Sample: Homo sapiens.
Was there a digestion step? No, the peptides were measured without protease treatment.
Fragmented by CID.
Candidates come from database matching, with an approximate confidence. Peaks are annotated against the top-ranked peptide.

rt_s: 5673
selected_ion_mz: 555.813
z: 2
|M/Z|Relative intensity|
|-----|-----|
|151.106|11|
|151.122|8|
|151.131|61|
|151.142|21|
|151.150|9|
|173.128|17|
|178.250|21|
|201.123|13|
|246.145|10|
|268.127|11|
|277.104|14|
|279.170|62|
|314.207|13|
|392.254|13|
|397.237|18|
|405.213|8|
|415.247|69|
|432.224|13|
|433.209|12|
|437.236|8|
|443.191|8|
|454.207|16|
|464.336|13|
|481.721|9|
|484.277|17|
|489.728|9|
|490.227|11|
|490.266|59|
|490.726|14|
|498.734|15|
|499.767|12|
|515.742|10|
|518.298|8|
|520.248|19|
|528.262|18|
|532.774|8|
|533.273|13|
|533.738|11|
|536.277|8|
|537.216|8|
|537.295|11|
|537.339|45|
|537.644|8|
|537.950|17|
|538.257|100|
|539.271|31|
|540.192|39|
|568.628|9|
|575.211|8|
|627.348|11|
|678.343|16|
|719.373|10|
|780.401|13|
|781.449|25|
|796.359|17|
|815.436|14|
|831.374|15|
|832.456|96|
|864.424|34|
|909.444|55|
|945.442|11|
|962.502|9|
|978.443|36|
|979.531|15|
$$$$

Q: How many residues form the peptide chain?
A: 10 residues long.

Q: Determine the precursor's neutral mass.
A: Evaluating 2 × (m/z − 1.00728) gives 1109.611 Da.

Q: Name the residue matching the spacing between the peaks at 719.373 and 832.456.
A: The gap is 113.083, which matches leucine or isoleucine (L/I), residue mass 113.084.

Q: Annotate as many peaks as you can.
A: {"832.456": "b8", "279.170": "y2", "173.128": "a2", "979.531": "b9", "815.436": "b8-NH3", "392.254": "y3", "314.207": "b3", "201.123": "b2", "719.373": "b7", "962.502": "b9-NH3", "405.213": "internal IGFS", "518.298": "b5"}

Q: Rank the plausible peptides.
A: SIIGFSNIFL
Probability: 99%

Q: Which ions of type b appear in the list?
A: b2, b3, b5, b7, b8 and b9.

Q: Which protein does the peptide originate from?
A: Monocarboxylate transporter 6 (SLC16A5, O15375), residues 278 to 287.

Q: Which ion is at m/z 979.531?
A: The peak at m/z 979.531 is the ion b9, which here means the first 9 residues (SIIGFSNIF), charge 1+.